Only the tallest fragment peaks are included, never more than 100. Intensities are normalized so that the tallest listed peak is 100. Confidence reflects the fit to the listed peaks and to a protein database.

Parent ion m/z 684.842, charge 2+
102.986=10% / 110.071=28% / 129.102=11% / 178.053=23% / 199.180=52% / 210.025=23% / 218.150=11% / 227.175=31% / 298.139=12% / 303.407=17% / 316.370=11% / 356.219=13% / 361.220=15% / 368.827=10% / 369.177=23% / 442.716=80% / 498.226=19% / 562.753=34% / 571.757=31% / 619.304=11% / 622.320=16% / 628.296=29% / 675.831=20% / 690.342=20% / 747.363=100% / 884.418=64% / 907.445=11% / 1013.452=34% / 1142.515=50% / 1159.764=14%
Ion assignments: {"imm(H)": 110.071, "a_2+": 199.180, "b_2+": 227.175, "b_3+": 356.219, "y_3+": 361.220, "y_8++": 442.716, "y_9-H2O++": 498.226, "y_10-H2O++": 562.753, "y_10++": 571.757, "y_5+": 619.304, "b_5+": 622.320, "y_11++": 628.296, "parent-H2O++": 675.831, "y_6+": 690.342, "y_7+": 747.363, "y_8+": 884.418, "y_9+": 1013.452, "y_10+": 1142.515}
Candidate: LLEEHGAEEVSR
Certainty: confident
Mods: none
Calculated mass: 1367.6681 Da
Intensity explained: 79%
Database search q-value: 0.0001
Measured neutral mass: 1367.669 Da

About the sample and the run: The digest was prepared with trypsin. Measured on Q Exactive (HCD).